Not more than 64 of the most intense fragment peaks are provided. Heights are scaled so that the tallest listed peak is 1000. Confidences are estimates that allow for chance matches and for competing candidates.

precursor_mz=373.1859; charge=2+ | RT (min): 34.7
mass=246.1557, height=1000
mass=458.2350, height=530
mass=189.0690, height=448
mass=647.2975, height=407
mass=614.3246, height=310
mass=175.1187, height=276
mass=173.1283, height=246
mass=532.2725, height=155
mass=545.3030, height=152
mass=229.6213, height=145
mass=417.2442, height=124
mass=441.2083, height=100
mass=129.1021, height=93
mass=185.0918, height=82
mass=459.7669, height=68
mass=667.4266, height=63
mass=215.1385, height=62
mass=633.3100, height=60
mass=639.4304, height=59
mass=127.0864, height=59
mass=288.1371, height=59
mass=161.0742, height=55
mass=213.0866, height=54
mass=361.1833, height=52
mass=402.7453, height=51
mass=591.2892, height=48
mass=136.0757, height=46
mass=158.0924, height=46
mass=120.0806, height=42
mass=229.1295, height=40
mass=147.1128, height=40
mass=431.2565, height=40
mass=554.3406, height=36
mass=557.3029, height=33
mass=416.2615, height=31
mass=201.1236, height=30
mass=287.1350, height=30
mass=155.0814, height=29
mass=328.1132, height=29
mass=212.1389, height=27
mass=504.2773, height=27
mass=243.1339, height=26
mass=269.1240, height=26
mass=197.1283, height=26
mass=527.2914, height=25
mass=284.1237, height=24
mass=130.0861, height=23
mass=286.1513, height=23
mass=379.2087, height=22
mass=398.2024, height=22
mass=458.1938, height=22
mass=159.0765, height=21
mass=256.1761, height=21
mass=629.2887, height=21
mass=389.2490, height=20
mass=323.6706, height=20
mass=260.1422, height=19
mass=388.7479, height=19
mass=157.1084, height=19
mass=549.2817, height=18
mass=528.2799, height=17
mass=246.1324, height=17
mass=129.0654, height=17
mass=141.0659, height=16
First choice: MGVPDAR, very high
Modified residues: none | Chemical formula: C30H52N10O10S | Precursor error: -2.2 ppm | Matched intensity: 57% | Taxon: Marchantia polymorpha | Precursor neutral mass: 744.357 Da
Assignments:
y1+	175.12
y2+	246.16
y3+	361.18
y4+	458.24
y4++	229.62
y5+	557.30
y6+	614.32
b2+	189.07
b3+	288.14
y1-H2O+	157.11
y1-NH3+	158.09
y2-NH3+	229.13
y4-NH3+	441.21
a2+	161.07
a3+	260.14
internal-PD-CO	185.09
internal-VP	197.13
internal-PD	213.09
internal-PDA	284.12

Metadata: The sample originates from Marchantia polymorpha. Protein digestion was performed with trypsin. The instrument was Orbitrap Exploris 480, and the fragmentation method was HCD.